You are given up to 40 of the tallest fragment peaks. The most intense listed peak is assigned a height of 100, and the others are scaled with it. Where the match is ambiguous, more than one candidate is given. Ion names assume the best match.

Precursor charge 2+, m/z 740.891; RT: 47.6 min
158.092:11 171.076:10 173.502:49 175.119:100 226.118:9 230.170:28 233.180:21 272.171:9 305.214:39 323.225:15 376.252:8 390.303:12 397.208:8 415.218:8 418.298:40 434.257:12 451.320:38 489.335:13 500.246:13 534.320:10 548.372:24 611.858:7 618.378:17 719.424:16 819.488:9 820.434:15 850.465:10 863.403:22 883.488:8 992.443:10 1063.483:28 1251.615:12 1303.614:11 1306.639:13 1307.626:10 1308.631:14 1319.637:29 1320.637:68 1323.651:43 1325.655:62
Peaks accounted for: 175.119: y1, 863.403: y7, 992.443: y8, 1063.483: y9, 418.298: b1, 489.335: b2, 618.378: b3, 719.424: b4, 850.465: b5, 158.092: y1-17, 500.246: y4-17, 390.303: a1, 305.214: intact tag
Possible identities: {"(tmtpro)-LAETMNNIDR": "secure, 99%"}
Modifications: a TMTpro tag on the N-terminus
Bonds covered: 6 of 9
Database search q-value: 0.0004
From protein: Formin-binding protein 1-like (Fnbp1l, Q2HWF0)
Location: 451-460
Organism: Rattus norvegicus
Measured neutral mass: 1479.767 Da
Residues whose order the peaks leave open: N6-D9

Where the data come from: The sample was taken from Rattus norvegicus. Recorded for this sample: material: whole brain. Cleaved with trypsin. MS2 spectra: HCD, acquired on Orbitrap Fusion.